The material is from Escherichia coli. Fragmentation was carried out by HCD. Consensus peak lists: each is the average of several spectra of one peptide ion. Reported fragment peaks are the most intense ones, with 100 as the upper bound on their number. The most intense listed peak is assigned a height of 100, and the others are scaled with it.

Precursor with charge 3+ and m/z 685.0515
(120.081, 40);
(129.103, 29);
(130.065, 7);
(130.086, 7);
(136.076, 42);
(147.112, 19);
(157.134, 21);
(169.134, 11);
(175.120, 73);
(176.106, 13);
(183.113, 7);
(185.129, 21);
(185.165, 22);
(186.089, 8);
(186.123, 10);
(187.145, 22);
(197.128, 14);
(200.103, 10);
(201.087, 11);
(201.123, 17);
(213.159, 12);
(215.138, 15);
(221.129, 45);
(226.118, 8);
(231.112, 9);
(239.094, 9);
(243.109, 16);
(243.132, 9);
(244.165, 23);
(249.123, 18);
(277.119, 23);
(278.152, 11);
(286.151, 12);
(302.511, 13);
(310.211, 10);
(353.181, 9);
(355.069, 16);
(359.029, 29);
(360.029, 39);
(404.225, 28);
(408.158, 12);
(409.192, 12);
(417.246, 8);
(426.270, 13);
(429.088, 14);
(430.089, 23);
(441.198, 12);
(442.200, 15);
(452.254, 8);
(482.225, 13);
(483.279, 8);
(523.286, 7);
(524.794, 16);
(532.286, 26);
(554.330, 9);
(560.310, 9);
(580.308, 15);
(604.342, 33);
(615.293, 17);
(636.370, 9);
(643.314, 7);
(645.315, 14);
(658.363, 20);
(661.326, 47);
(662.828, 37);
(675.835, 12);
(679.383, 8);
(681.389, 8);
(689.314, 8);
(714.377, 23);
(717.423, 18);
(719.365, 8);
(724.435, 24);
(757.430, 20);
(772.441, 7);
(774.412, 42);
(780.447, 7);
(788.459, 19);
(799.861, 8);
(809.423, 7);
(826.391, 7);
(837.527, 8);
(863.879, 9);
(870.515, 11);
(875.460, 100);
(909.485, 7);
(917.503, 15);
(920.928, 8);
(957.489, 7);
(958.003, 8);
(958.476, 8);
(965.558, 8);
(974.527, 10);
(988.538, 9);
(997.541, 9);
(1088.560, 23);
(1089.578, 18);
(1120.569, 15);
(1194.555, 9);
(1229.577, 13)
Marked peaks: 157.134 -> a2; 175.120 -> y1; 185.129 -> b2; 286.151 -> y2-NH3; 404.225 -> y3; 426.270 -> b4; 532.286 -> y4; 554.330 -> b5; 636.370 -> b6-NH3; 643.314 -> y5-H2O; 661.326 -> y5; 679.383 -> precursor-NH3^3+; 724.435 -> b7; 774.412 -> y6; 837.527 -> b8; 875.460 -> y7; 957.489 -> y8-NH3; 958.476 -> y8-NH3 M+1; 974.527 -> y8; 1088.560 -> y9; 1089.578 -> y9 M+1
Peptide call: LAQLQVAIQNVTLEQTQR - very high
Modifications: none; Theoretical neutral mass: 2052.1328 Da; Intensity explained: 31%